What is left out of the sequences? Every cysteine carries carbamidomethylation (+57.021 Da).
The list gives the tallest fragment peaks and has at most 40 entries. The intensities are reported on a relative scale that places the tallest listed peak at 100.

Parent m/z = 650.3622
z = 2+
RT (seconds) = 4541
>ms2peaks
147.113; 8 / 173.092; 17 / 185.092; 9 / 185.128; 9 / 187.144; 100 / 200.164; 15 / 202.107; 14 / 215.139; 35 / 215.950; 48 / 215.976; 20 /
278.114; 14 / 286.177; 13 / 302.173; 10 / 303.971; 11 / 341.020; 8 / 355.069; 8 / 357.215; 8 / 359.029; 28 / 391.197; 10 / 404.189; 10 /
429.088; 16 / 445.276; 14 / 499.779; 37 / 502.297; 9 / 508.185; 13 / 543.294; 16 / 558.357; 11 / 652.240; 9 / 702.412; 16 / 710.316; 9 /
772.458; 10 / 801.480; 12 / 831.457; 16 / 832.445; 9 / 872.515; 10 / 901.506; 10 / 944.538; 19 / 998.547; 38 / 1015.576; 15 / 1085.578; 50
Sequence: TISPEDVLGLQK [secure, 99%]
Mods: none
Mass error: +1.3 ppm
Matched intensity: 47%
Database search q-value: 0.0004
Identified fragments: [(147.113, "y1"), (185.092, "internal SP"), (187.144, "a2"), (215.139, "b2"), (302.173, "b3"), (445.276, "y4"), (499.779, "y9^2"), (543.294, "y10^2"), (558.357, "y5"), (772.458, "y7"), (901.506, "y8"), (998.547, "y9"), (1085.578, "y10")]
Probable second peptide in the scan: TAIAIDTIINQK [z=2] - b2 173.092, b3 286.177, b4 357.215, y4 502.297, y7 831.457, y8 944.538, y9 1015.576

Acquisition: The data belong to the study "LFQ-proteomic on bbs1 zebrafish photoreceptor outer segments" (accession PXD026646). Derived from Danio rerio. The peptides come from proteins digested with trypsin. Spectra were recorded on Q Exactive HF using HCD fragmentation.